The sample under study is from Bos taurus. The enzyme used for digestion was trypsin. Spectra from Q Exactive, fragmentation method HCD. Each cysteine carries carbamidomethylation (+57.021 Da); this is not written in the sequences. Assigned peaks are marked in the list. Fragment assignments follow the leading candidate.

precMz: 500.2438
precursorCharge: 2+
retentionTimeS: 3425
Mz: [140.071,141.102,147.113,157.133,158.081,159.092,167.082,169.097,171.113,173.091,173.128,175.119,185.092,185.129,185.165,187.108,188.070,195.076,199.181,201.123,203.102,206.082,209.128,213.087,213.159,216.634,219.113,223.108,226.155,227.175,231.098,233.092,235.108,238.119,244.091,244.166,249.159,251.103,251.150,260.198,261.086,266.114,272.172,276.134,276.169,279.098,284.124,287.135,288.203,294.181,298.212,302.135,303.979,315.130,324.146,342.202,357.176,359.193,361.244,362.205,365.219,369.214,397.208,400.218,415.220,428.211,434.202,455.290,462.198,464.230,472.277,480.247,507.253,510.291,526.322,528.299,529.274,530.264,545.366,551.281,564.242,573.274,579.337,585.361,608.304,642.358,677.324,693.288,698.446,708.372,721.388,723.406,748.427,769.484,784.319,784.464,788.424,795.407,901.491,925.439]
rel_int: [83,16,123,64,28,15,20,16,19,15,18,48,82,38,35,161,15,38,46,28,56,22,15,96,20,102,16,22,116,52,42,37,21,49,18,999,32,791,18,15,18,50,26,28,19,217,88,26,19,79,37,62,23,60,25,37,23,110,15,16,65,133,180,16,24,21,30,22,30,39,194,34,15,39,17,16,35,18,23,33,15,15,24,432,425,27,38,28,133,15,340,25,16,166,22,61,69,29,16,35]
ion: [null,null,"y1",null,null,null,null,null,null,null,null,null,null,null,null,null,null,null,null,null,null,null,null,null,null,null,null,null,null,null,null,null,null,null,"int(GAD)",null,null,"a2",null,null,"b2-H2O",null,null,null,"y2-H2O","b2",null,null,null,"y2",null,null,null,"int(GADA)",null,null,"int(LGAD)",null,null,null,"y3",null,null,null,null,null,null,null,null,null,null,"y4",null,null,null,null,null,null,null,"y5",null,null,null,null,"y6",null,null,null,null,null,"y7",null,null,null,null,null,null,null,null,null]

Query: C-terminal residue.
K, that is, lysine.

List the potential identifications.
DYLGADAFK
Match confidence: 99%

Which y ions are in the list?
y1, y2, y3, y4, y5, y6 and y7.